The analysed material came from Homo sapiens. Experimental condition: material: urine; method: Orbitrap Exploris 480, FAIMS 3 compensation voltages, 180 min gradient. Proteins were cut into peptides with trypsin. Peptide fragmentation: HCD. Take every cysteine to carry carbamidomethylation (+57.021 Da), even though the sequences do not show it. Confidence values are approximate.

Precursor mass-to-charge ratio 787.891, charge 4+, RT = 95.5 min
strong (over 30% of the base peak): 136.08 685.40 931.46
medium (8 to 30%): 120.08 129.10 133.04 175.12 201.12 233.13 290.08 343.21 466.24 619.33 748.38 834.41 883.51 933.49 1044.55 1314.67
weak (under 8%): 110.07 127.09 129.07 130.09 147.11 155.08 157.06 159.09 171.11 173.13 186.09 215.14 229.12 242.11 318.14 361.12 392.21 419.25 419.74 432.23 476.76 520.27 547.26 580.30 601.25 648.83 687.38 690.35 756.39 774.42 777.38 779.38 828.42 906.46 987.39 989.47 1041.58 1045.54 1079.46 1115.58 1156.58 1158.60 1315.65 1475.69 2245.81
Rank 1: RLTISNPTSADTGPYVCEAALPGSAFEPAR [99%]
Chemical formula: C136H214N38O46S; Theoretical neutral mass: 3147.5295 Da; Bond coverage: 15 of 29; Precursor neutral mass: 3147.535 Da
Marked peaks: Imm-F 120.08, b2-17^2 127.09, Imm-C(cam) 133.04, Imm-Y 136.08, internal GP 155.08, internal IS-28 173.13, y1 175.12, internal IS 201.12, internal LT 215.14, internal PGS 242.11, internal CE 290.08, internal GPY 318.14, y3 343.21, internal CEA 361.12, y9^2 466.24, b9-18^2 476.76, b13-18^2 648.83, b6 685.40, y6 690.35, y7 777.38, b15-17^2 779.38, b16-18^2 828.42, y8 834.41, b8 883.51, y9 931.46, b10 1041.58, y10 1044.55, y11 1115.58, b11 1156.58, b13 1314.67, y13 1315.65, y14 1475.69